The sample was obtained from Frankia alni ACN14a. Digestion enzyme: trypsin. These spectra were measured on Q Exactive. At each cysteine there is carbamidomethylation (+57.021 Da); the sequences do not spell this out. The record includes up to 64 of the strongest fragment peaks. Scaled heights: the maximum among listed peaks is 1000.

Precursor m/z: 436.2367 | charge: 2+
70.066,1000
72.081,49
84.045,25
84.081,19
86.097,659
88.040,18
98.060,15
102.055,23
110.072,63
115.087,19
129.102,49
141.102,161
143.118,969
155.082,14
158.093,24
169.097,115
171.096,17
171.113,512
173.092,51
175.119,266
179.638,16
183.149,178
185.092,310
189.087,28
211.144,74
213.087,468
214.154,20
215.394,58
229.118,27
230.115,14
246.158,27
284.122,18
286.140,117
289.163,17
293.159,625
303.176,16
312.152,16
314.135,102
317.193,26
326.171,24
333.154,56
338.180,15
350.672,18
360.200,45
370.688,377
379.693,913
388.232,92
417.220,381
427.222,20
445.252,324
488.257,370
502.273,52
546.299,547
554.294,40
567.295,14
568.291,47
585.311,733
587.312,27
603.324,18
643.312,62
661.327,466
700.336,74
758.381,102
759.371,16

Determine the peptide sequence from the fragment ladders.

The precursor at m/z 436.2367 with charge 2+ has a neutral mass of 870.459 Da.

y ions in order from the C-terminus, measured from water plus a proton (19.018):
y1 175.119: +156.101 = R
y2 246.158: +71.039 = A
y3 317.193: +71.035 = A
y4 388.232: +71.039 = A
y5 445.252: +57.020 = G
y6 546.299: +101.047 = T
y7 661.327: +115.028 = D
y8 758.381: +97.054 = P
End of the y ladder to MH+: 113.09 = L/I

b ladder (N-terminus first), start = proton (1.007):
b2 211.144: +210.137 = possibly L/I + P (order not shown)
b3 326.171: +115.027 = D
b4 427.222: +101.051 = T

The matching sequence is LPDTGAAAR, which has a calculated mass of 870.456 Da. Note that the steps do not separate L from I.

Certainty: secure
Fragment assignments:
m/z 70.066: imm. P
m/z 86.097: imm. L/I
m/z 88.040: imm. D
m/z 158.093: y1-NH3
m/z 175.119: y1
m/z 183.149: a2
m/z 185.092: int. PD-CO
m/z 211.144: b2
m/z 213.087: int. PD
m/z 230.115: int. TGA
m/z 246.158: y2
m/z 314.135: int. PDT
m/z 317.193: y3
m/z 326.171: b3
m/z 370.688: y8-H2O++
m/z 379.693: y8++
m/z 388.232: y4
m/z 427.222: b4
m/z 445.252: y5
m/z 546.299: y6
m/z 643.312: y7-H2O
m/z 661.327: y7
m/z 758.381: y8
Likely also present: GLDPAGANR, 2+, precursor 435.72. Ions: b2 171.113, b3 286.140, y2 289.163, y3 360.200, y4 417.220, y5 488.257, y6 585.311, y7 700.336